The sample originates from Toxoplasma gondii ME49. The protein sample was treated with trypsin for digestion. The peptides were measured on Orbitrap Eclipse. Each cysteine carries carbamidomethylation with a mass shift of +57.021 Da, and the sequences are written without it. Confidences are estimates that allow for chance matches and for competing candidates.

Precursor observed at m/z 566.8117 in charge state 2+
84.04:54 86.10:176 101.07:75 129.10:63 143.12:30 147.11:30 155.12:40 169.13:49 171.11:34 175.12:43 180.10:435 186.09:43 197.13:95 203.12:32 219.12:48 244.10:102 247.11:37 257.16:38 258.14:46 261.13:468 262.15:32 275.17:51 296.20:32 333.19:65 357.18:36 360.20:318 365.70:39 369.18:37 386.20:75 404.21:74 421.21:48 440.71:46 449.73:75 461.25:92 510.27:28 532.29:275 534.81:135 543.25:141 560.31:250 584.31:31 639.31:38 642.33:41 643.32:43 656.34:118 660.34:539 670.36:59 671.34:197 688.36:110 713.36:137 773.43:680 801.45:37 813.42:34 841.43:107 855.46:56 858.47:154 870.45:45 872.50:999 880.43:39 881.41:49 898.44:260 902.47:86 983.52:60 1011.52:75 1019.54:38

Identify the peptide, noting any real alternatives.
LM(ox)VLQAQASR
Certainty: 99%

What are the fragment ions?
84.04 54 immonium Q-NH3
86.10 176 immonium L/I
101.07 75 immonium Q
129.10 63 none
143.12 30 none
147.11 30 none
155.12 40 none
169.13 49 none
171.11 34 none
175.12 43 y1
180.10 435 none
186.09 43 none
197.13 95 b2-CH4SO
203.12 32 none
219.12 48 internal-M(ox)V-CO
244.10 102 none
247.11 37 internal-M(ox)V
257.16 38 none
258.14 46 none
261.13 468 b2
262.15 32 y2
275.17 51 none
296.20 32 b3-CH4SO
333.19 65 y3
357.18 36 none
360.20 318 b3
365.70 39 none
369.18 37 none
386.20 75 none
404.21 74 none
421.21 48 none
440.71 46 none
449.73 75 none
461.25 92 y4
510.27 28 y9(2+)
532.29 275 y5
534.81 135 prec-CH4SO(2+)
543.25 141 none
560.31 250 none
584.31 31 b5-NH3
639.31 38 none
642.33 41 y6-H2O
643.32 43 y6-NH3
656.34 118 none
660.34 539 y6
670.36 59 none
671.34 197 none
688.36 110 none
713.36 137 none
773.43 680 y7
801.45 37 none
813.42 34 none
841.43 107 none
855.46 56 y8-NH3
858.47 154 none
870.45 45 none
872.50 999 y8
880.43 39 none
881.41 49 none
898.44 260 none
902.47 86 none
983.52 60 none
1011.52 75 none
1019.54 38 y9

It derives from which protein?
Kinesin heavy chain, putative (TGME49_273560, A0A125YU28), residues 1046 to 1055.

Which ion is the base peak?
The ion y8 gives the peak at m/z 872.50; it corresponds to the last 8 residues (VLQAQASR), charge 1+.

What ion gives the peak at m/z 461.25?
The signal at m/z 461.25 corresponds to y4, namely the last 4 residues (QASR), charge 1+.

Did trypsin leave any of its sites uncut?
Zero.